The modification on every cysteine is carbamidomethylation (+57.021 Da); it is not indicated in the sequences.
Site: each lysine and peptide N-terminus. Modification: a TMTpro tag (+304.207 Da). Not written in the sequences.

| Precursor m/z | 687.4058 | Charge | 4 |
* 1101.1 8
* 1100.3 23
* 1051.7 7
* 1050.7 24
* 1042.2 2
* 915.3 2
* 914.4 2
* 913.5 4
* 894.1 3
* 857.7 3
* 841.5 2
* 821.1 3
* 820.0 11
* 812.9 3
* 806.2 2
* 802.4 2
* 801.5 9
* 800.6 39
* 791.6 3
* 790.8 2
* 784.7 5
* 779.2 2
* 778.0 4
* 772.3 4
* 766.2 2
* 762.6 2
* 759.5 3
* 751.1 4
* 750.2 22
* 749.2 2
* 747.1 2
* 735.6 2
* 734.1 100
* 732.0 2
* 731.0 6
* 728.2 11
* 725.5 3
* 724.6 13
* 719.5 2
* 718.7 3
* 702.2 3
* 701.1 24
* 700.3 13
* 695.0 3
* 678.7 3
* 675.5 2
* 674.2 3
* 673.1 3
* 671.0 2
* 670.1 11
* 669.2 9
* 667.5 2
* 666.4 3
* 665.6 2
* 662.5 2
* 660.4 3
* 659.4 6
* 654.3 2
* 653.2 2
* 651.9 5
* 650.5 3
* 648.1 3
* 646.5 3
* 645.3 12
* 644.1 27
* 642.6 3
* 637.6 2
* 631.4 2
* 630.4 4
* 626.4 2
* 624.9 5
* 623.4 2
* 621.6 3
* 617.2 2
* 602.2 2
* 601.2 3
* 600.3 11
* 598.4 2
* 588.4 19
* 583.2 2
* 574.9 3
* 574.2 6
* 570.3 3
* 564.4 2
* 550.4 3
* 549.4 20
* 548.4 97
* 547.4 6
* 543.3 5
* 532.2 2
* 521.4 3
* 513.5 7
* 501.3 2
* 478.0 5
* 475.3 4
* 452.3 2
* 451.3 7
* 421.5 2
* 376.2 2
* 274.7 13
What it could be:
1. GAVIPVLANFIVTGEEQGVPK 90%
Elemental formula: C114[13C]14H210N26[15N]4O35
Calculated monoisotopic mass: 2745.5926 Da
Mass error: +0.5 ppm
Explained intensity: 40%
Observed mass: 2745.594 Da
Specificity: one end was not made by the enzyme
Residues the ladder does not order: G1-V6, L7-F10, G14-G18
Ion assignments: y2++ = 274.7; y1 = 451.3; y1 isotope = 452.3; y2 = 548.4; y2 isotope = 549.4; b10++ = 644.1; b11++ = 700.3; b12++ = 750.2; b13++ = 800.6; b14-H2O++ = 820.0; b6 = 841.5; b18++ = 1050.7; b19++ = 1100.3

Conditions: The analysed material came from Homo sapiens. Proteins were cut into peptides with trypsin. Instrument used: Orbitrap Eclipse. Fragmentation used: CID. Expect fragment mass errors of up to 0.5 m/z.